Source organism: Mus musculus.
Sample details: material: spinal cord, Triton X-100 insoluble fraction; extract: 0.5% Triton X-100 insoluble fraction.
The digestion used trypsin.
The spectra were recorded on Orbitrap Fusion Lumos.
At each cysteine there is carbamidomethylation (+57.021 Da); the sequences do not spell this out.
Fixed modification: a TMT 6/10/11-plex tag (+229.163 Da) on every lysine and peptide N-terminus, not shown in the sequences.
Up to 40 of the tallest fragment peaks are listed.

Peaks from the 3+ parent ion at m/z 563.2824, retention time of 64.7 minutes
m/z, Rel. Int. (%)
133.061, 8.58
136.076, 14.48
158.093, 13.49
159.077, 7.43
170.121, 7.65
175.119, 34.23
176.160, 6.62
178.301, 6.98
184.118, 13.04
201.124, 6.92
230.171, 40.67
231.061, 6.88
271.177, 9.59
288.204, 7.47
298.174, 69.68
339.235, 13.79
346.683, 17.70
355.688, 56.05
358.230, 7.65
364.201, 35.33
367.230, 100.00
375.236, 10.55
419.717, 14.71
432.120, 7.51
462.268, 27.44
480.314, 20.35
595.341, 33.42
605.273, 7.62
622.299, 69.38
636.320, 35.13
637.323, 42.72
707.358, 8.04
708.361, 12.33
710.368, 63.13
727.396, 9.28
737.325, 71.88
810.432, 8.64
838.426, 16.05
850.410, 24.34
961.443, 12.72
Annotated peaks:
y1: 175.12
y2: 288.20
y3: 375.24
y4: 462.27
y5: 622.30
y6: 737.33
y7: 850.41
b1: 367.23
b1++: 184.12
b2: 480.31
b3: 595.34
b3++: 298.17
b4: 710.37
b4++: 355.69
b5: 838.43
b5++: 419.72
y1-NH3: 158.09
y2-NH3: 271.18
y5-NH3: 605.27
y8-NH3: 961.44
b4-H2O++: 346.68
a1: 339.24
a5: 810.43
internal-SL: 201.12
internal-DD: 231.06
cleaved tag: 230.17
Candidate sequences:
1. HLDDQLDCSSLR	firm
Modified residues: only the fixed ones
Elemental formula: C66[13C]4H115N20[15N]O25S
Monoisotopic mass: 1686.8198 Da
Bonds covered: 11 of 11
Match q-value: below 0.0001
Protein match: Trafficking protein particle complex subunit 10 (Trappc10, Q3TLI0)
Position in protein: 1193-1204